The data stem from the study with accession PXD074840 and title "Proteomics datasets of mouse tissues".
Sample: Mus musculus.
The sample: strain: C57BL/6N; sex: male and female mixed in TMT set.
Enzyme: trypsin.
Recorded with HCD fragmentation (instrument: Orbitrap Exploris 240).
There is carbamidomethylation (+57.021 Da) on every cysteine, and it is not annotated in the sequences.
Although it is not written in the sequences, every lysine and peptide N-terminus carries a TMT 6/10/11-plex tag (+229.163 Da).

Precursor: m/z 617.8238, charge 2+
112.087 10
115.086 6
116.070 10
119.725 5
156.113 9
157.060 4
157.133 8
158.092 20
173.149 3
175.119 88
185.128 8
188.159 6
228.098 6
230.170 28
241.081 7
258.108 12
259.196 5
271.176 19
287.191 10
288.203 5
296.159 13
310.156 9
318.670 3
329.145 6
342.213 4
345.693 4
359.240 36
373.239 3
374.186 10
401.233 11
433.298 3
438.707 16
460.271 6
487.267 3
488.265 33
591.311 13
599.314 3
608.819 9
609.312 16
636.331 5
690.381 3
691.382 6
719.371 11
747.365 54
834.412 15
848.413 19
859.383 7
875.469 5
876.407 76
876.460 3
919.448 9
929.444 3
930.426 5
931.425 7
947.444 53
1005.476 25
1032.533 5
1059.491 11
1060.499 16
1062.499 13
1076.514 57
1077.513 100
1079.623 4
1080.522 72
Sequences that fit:
1. GNSMQEALR (99%)
Elemental formula: C47[13C]4H88N15[15N]O17S
Monoisotopic mass: 1233.6339 Da
Error: -0.7 ppm
Intensity explained: 57%
Bond coverage: 7 of 8
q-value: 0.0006
Protein: Ketohexokinase (Khk, P97328)
Protein positions: 271-279
Protein's organism: Mus musculus
Fragment annotation:
112.087 10 imm(R-NH3)
115.086 6 unknown
116.070 10 unknown
119.725 5 unknown
156.113 9 unknown
157.060 4 unknown
157.133 8 int AL-CO
158.092 20 y1-NH3
173.149 3 unknown
175.119 88 y1
185.128 8 int AL
188.159 6 unknown
228.098 6 unknown
230.170 28 intact tag
241.081 7 unknown
258.108 12 int QE
259.196 5 a1
271.176 19 y2-NH3
287.191 10 b1
288.203 5 y2
296.159 13 unknown
310.156 9 unknown
318.670 3 unknown
329.145 6 int QEA
342.213 4 y3-NH3
345.693 4 unknown
359.240 36 y3
373.239 3 a2
374.186 10 unknown
401.233 11 b2
433.298 3 unknown
438.707 16 unknown
460.271 6 a3
487.267 3 unknown
488.265 33 b3
591.311 13 unknown
599.314 3 y5-NH3
608.819 9 precursor-H2O++
609.312 16 precursor-NH3++
636.331 5 unknown
690.381 3 unknown
691.382 6 unknown
719.371 11 a5
747.365 54 b5
834.412 15 y7
848.413 19 a6
859.383 7 b6-NH3
875.469 5 unknown
876.407 76 b6
876.460 3 unknown
919.448 9 a7
929.444 3 unknown
930.426 5 b7-NH3
931.425 7 y8-NH3
947.444 53 b7
1005.476 25 unknown
1032.533 5 unknown
1059.491 11 unknown
1060.499 16 unknown
1062.499 13 unknown
1076.514 57 unknown
1077.513 100 unknown
1079.623 4 unknown
1080.522 72 unknown